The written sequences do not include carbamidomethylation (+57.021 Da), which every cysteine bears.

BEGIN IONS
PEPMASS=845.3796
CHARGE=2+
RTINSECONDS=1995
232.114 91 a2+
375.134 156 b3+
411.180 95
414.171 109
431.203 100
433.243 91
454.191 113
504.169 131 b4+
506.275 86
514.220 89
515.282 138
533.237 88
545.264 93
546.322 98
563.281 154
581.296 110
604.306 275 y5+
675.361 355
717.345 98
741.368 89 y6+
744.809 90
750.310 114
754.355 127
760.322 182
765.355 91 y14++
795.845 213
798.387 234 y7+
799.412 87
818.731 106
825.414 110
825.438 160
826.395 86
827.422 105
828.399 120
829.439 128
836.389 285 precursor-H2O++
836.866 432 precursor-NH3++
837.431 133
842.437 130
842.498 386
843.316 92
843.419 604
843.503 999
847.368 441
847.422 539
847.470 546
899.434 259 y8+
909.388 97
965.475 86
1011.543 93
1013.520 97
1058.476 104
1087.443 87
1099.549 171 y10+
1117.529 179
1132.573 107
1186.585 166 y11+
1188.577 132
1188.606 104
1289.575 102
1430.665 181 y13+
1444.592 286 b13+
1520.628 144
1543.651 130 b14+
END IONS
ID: CVDESSLTGHGWDVK (confidence 99%)
Mods: only the fixed ones | Molecular formula: C71H108N20O26S | Error: -1.1 ppm | Cleavages seen: 11 of 14 | Measured neutral mass: 1688.745 Da

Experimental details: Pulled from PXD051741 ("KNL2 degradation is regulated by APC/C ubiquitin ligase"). The sample analysed here came from Arabidopsis thaliana. Experimental condition: extract: IgG bead affinity purification, in-gel tryptic digest. Proteins were proteolysed with trypsin. Acquisition was done on maXis.